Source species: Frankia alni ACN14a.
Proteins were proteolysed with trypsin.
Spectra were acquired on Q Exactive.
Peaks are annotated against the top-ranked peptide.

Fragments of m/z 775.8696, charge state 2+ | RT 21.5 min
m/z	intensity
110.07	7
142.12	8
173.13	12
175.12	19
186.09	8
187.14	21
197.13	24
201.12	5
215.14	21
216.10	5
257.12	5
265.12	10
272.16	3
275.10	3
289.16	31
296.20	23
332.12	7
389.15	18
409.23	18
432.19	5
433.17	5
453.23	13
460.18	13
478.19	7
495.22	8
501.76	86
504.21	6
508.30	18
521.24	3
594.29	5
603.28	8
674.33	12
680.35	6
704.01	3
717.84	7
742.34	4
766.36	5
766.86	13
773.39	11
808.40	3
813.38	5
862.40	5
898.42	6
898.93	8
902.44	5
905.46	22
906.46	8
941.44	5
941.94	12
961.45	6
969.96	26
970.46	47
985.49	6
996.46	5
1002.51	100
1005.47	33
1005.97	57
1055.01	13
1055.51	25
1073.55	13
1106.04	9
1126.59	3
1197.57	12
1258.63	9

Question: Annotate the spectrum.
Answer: 110.07 is imm H; 175.12 is y1; 186.09 is internal QG; 197.13 is internal VP; 257.12 is internal GGAA; 265.12 is a2; 275.10 is b2-18; 332.12 is b3-18; 389.15 is b4-18; 409.23 is y3; 453.23 is y8(2+); 460.18 is b5-18; 478.19 is b5; 495.22 is internal PPQGD; 501.76 is y9(2+); 508.30 is y4; 594.29 is internal PPQGDV; 680.35 is y6; 766.86 is parent-18(2+); 808.40 is y7; 905.46 is y8; 985.49 is y9-17; 1002.51 is y9; 1073.55 is y10; 1126.59 is y11-18; 1258.63 is y13

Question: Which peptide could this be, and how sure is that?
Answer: EYGGAAPPQGDVPHR
Match confidence: 99%

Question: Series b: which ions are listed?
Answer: b5.

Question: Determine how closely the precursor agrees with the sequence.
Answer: Error in ppm: -1.7 (calculated m/z 775.8710).